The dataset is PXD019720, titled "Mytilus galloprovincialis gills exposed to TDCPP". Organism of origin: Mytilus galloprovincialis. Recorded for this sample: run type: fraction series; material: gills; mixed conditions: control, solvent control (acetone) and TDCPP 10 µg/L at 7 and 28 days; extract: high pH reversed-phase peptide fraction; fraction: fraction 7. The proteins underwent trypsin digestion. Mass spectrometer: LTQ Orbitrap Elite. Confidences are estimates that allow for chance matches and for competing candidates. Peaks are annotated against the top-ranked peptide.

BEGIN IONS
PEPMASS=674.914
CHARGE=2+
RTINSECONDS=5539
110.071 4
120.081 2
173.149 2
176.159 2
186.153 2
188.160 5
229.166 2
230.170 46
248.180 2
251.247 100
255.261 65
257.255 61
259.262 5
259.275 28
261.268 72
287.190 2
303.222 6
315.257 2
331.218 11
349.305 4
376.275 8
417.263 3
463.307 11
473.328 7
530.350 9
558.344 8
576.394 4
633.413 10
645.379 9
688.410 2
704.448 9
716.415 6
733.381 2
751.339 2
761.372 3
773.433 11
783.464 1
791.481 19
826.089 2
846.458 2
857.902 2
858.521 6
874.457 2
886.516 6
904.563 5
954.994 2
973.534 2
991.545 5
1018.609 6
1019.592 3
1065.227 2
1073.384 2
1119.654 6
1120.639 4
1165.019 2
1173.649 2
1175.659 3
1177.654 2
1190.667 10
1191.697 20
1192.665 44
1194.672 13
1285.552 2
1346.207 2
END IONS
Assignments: y1 (376.275), y2 (463.307), y3 (576.394), y4 (633.413), y5 (704.448), y6 (791.481), y7 (904.563), y8 (1018.609), b1 (331.218), b3 (558.344), b4 (645.379), b5 (716.415), b6 (773.433), b7 (886.516), a1 (303.222), a2 (417.263), a3 (530.350), a7 (858.521), intact tag (230.170)
Best candidate: [TMT6plex]-TNLSAGLSK[TMT6plex] (confidence 99%)
Mods: a TMT 6/10/11-plex tag on the N-terminus and a TMT 6/10/11-plex tag on K9
Theoretical neutral mass: 1347.8128 Da
Explained intensity: 27%
Bond coverage: 8 of 8
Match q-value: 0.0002
Protein: VWFA domain-containing protein (MGAL_10B041648, A0A8B6HQZ2)
Protein positions: 282-290
Species: Mytilus galloprovincialis
Precursor neutral mass: 1347.813 Da